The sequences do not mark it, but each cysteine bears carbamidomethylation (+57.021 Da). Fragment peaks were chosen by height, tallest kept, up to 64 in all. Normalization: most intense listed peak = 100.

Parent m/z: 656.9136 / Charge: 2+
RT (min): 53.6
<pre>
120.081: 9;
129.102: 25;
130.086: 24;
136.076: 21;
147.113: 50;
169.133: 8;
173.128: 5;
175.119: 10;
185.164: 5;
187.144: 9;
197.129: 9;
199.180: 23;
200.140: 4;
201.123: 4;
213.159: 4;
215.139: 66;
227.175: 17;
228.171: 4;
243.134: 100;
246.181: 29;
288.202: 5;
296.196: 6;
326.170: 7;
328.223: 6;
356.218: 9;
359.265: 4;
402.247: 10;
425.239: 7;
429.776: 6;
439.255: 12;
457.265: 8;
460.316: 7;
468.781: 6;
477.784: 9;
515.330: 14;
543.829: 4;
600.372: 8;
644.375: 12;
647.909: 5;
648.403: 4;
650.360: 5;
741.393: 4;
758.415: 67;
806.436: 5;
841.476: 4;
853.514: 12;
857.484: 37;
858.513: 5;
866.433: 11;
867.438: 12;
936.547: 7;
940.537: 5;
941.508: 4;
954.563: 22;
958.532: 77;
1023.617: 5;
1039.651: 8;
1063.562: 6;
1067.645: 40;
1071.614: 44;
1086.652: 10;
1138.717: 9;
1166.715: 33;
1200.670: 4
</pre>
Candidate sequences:
* ILLDRIETLVK 99%
Mods: none
Monoisotopic mass: 1311.8126 Da
Precursor error: +0.0 ppm
Backbone bonds with an ion: 7 of 10
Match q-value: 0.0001
From protein: Uncharacterized protein (PSYICH_LOCUS2143, A0A9P0CI49)
Species: Psylliodes chrysocephalus
Precursor neutral mass: 1311.813 Da
Ions assigned:
<pre>
120.081: 9 "unknown";
129.102: 25 "y1-18";
130.086: 24 "y1-17";
136.076: 21 "unknown";
147.113: 50 "y1";
169.133: 8 "unknown";
173.128: 5 "unknown";
175.119: 10 "unknown";
185.164: 5 "unknown";
187.144: 9 "unknown";
197.129: 9 "unknown";
199.180: 23 "a2";
200.140: 4 "unknown";
201.123: 4 "unknown";
213.159: 4 "unknown";
215.139: 66 "unknown";
227.175: 17 "b2";
228.171: 4 "y2-18";
243.134: 100 "unknown";
246.181: 29 "y2";
288.202: 5 "unknown";
296.196: 6 "unknown";
326.170: 7 "unknown";
328.223: 6 "unknown";
356.218: 9 "unknown";
359.265: 4 "y3";
402.247: 10 "unknown";
425.239: 7 "unknown";
429.776: 6 "y7^2";
439.255: 12 "unknown";
457.265: 8 "unknown";
460.316: 7 "y4";
468.781: 6 "b8-18^2";
477.784: 9 "b8^2";
515.330: 14 "unknown";
543.829: 4 "y9^2";
600.372: 8 "y10^2";
644.375: 12 "unknown";
647.909: 5 "precursor-18^2";
648.403: 4 "precursor-17^2";
650.360: 5 "unknown";
741.393: 4 "unknown";
758.415: 67 "unknown";
806.436: 5 "unknown";
841.476: 4 "unknown";
853.514: 12 "b7";
857.484: 37 "unknown";
858.513: 5 "unknown";
866.433: 11 "unknown";
867.438: 12 "unknown";
936.547: 7 "b8-18";
940.537: 5 "unknown";
941.508: 4 "unknown";
954.563: 22 "b8";
958.532: 77 "unknown";
1023.617: 5 "unknown";
1039.651: 8 "a9";
1063.562: 6 "unknown";
1067.645: 40 "b9";
1071.614: 44 "unknown";
1086.652: 10 "y9";
1138.717: 9 "a10";
1166.715: 33 "b10";
1200.670: 4 "unknown"
</pre>
Another precursor seems to contribute: LEITVNELNIR (2+), giving y1 175.12, b2 243.13, y2 288.20, b3 356.22, y3 402.25, b4 457.27, y4 515.33, y5 644.38, y6 758.42, y7 857.48, y8 958.53, y9 1071.61

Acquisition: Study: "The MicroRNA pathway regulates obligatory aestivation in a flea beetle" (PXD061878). The specimen is from Psylliodes chrysocephalus. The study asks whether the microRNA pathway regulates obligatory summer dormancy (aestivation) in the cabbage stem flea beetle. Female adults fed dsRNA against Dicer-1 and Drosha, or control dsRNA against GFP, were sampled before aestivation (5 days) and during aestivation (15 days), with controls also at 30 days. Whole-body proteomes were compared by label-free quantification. Cleaved with trypsin. Fragment spectra were generated by HCD and measured on Q Exactive.